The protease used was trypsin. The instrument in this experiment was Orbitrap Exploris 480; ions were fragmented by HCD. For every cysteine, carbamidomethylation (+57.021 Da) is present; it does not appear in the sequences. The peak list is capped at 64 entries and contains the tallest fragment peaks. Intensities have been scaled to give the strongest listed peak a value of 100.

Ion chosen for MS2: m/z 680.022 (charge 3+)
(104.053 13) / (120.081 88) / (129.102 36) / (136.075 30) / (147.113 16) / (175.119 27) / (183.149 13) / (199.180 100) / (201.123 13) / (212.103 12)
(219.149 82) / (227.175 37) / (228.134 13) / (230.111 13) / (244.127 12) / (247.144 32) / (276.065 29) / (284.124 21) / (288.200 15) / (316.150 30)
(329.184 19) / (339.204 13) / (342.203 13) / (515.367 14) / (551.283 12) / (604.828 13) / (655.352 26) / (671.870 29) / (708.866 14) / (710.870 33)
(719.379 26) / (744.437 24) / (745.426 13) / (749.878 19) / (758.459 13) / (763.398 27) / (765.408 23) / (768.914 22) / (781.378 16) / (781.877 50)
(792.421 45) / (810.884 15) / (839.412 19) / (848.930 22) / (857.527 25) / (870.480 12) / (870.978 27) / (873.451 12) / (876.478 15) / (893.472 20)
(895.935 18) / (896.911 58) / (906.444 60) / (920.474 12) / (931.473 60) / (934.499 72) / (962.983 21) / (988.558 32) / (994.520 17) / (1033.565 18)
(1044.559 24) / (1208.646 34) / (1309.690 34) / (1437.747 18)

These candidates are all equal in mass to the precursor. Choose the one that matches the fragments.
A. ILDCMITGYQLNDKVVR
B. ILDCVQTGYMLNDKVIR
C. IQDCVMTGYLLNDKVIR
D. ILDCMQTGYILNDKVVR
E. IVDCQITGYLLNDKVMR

B
Ion types: b and y; matched: 7 for A, 18 for B, 6 for C, 7 for D and 7 for E.

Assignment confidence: near certain
Assigned peaks: imm M = 104.053, imm Y = 136.075, y1 = 175.119, a2 = 199.180, b2 = 227.175, y2 = 288.200, internal VQT = 329.184, b3 = 342.203, y4 = 515.367, y10++ = 604.828, y11++ = 655.352, y12-NH3++ = 710.870, y12++ = 719.379, y6 = 744.437, y13++ = 768.914, y14++ = 848.930, y7 = 857.527, y15++ = 906.444, y16++ = 962.983, y8 = 988.558, y10 = 1208.646, y11 = 1309.690, y12 = 1437.747